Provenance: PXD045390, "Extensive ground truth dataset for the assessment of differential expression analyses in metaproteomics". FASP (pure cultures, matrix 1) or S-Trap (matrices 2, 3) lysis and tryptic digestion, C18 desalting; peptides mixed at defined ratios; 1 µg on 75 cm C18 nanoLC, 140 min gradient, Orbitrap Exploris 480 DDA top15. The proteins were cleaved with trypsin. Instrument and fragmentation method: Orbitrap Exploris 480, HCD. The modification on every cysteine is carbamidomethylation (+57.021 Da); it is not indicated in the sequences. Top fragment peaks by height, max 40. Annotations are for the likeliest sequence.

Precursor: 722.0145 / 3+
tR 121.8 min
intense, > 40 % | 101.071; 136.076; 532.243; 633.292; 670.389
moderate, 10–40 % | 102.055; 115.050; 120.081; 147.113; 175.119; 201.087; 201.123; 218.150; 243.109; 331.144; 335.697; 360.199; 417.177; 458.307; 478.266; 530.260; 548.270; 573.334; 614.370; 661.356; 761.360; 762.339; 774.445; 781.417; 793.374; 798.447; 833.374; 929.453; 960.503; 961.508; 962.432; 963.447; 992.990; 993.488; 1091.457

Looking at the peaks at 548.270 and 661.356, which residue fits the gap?
The distance between the peaks is 113.086, which fits the residue mass of leucine or isoleucine (L/I), 113.084.

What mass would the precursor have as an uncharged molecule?
First m/z − 1.00728, then × 3: 2163.022 Da.

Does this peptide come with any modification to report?
No, none to report.

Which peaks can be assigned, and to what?
y1 +R	175.119
y3 +QG	360.199
y5 +GD	532.243
y6 +T	633.292
y7 +E	762.339
y8 +A	833.374
y9 +E	962.432
y10 +E	1091.457
b2 +EA	201.087
b5 +AYL	548.270
b6 +L	661.356
b7 +L	774.445
b9 +AD	960.503
b4-H2O	417.177
b5-H2O	530.260
a1	102.055
immonium Q	101.071
immonium Y	136.076
b9 M+1	961.508

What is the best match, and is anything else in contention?
EAAYLLLADIEEAETGDQGR
Assignment confidence: 99%

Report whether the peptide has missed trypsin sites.
Zero.

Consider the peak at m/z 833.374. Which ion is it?
That peak, m/z 833.374, is y8: the last 8 residues (AETGDQGR), charge 1+.

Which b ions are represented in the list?
b2, b5, b6, b7 and b9.

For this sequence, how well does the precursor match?
Theory gives m/z 722.0183; the error is then -5.3 ppm.